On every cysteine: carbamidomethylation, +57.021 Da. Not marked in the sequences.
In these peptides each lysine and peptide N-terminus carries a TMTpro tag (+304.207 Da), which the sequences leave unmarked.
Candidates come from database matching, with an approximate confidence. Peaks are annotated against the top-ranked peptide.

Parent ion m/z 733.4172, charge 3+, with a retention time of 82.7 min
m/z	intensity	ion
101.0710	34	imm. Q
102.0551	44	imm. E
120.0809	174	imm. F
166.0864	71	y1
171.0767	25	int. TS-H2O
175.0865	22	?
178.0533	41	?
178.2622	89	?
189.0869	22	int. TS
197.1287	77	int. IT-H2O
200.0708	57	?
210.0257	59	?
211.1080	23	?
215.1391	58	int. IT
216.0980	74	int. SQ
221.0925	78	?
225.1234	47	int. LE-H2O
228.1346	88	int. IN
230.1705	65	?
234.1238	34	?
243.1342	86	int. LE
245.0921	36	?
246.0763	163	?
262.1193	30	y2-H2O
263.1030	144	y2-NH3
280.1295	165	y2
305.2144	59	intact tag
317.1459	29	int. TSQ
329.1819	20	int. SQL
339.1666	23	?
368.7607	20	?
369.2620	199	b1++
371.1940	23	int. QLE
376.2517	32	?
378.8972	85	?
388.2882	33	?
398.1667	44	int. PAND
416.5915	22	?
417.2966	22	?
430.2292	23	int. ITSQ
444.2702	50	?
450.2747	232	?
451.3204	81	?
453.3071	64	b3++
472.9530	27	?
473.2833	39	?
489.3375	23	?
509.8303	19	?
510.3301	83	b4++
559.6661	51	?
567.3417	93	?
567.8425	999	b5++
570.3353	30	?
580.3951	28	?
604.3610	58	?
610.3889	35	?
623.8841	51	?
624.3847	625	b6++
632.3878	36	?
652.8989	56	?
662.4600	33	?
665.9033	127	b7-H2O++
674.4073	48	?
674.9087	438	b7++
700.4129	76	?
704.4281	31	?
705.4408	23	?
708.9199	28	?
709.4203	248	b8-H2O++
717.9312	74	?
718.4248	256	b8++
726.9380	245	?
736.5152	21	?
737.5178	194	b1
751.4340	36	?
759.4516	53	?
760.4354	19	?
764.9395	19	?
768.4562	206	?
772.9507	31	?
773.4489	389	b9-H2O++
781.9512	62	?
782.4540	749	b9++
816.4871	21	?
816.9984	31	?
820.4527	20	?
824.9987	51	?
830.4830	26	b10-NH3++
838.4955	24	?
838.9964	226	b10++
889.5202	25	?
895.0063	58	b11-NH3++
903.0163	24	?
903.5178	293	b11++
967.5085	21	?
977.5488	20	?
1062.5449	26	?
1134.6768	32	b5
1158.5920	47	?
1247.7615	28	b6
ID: KPANDITSQLEINF, very strong, 99%
Precursor mass error: +2.6 ppm
Intensity explained: 67%
Bonds covered: 12 of 13
Specificity: one end was not made by the enzyme

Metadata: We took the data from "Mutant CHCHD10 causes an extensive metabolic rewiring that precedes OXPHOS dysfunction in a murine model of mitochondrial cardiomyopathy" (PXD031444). Sample: Mus musculus. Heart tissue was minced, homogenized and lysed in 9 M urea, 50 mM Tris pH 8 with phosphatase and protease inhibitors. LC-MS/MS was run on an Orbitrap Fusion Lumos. Sample details: material: heart. Enzyme: trypsin. Fragmentation was carried out by HCD, with Orbitrap Fusion Lumos as the instrument.